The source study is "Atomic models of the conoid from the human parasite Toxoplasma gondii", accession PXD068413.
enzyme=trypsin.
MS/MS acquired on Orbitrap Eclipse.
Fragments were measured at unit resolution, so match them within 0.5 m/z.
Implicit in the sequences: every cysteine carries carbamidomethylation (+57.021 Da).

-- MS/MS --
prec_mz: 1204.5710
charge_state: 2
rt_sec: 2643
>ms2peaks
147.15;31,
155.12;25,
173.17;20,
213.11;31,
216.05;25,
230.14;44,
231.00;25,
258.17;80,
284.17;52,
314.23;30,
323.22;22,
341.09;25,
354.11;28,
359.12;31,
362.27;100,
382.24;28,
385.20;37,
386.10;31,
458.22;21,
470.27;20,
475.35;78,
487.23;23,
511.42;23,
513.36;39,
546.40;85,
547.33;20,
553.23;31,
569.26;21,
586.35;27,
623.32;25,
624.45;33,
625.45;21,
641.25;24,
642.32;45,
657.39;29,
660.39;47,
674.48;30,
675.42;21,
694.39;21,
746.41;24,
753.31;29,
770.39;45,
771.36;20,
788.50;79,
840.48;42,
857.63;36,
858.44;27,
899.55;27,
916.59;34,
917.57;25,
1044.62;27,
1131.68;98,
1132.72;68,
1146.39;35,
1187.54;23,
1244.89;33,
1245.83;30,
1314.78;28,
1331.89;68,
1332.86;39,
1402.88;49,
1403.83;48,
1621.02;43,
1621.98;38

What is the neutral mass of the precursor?
2407.127 Da, found by subtracting 1.00728 from the m/z and multiplying the difference by 2.

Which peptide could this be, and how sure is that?
ATETQEQSMASLSQQNQALSQK - 99%

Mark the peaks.
| m/z | ion |
|---|---|
| 147.15 | y1 |
| 155.12 | b2-H2O |
| 173.17 | b2 |
| 284.17 | b3-H2O |
| 362.27 | y3 |
| 385.20 | b4-H2O |
| 475.35 | y4 |
| 513.36 | b5-H2O |
| 546.40 | y5 |
| 547.33 | y5 iso1 |
| 642.32 | b6-H2O |
| 657.39 | y6-NH3 or y12-H2O++ |
| 660.39 | b6 |
| 674.48 | y6 |
| 770.39 | b7-H2O |
| 788.50 | y7 |
| 899.55 | y8-NH3 |
| 916.59 | y8 |
| 917.57 | y8 iso1 |
| 1044.62 | y9 |
| 1131.68 | y10 |
| 1132.72 | y10 iso1 |
| 1244.89 | y11 |
| 1245.83 | y11 iso1 |
| 1314.78 | y12-NH3 |
| 1331.89 | y12 |
| 1332.86 | y12 iso1 |
| 1402.88 | y13 |
| 1403.83 | y13 iso1 |
| 1621.02 | y15 |
| 1621.98 | y15 iso1 |

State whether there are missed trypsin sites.
No.

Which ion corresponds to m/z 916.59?
That's y8 at m/z 916.59, in other words the last 8 residues (QNQALSQK), charge 1+.

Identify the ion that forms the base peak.
m/z 362.27 corresponds to y3, i.e. the last 3 residues (SQK), charge 1+.

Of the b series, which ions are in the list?
b2 and b6.